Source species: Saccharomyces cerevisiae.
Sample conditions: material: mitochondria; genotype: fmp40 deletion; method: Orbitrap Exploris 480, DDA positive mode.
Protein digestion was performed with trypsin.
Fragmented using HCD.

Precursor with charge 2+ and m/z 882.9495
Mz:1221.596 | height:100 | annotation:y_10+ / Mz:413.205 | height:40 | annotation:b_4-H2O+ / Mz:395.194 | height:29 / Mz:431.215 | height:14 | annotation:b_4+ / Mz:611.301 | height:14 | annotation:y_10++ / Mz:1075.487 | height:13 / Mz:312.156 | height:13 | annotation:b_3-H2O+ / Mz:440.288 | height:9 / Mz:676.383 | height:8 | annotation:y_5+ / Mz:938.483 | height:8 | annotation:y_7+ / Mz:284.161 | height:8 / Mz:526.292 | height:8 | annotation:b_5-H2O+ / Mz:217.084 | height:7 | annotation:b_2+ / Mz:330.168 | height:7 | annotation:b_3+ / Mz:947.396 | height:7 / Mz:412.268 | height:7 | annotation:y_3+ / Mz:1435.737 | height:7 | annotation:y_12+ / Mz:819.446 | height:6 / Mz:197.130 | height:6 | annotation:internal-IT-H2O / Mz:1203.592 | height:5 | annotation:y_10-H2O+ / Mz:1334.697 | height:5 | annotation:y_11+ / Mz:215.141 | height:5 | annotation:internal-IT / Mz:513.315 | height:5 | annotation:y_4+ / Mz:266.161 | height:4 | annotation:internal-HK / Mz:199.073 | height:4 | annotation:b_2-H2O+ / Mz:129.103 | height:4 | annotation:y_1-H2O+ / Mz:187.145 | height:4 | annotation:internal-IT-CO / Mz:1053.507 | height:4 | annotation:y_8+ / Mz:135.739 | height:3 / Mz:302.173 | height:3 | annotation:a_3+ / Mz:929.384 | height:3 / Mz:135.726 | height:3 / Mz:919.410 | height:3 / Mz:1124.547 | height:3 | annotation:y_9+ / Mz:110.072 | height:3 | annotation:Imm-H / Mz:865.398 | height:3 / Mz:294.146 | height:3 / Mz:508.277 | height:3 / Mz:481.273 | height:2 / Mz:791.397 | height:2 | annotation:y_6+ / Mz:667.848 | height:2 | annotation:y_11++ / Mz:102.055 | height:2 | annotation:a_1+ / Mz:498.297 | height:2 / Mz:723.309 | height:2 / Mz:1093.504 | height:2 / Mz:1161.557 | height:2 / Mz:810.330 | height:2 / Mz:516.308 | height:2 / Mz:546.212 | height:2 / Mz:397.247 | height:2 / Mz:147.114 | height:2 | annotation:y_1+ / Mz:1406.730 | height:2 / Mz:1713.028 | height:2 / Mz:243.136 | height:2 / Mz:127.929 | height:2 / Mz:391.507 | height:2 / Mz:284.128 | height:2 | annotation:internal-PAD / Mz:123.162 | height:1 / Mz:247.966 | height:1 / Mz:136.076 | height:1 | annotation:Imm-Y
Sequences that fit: {"ESITIPADFDYTHKK": 0.99}
Mods: none; Elemental formula: C80H121N19O26; Precursor error: +6.5 ppm; Organism: Saccharomyces cerevisiae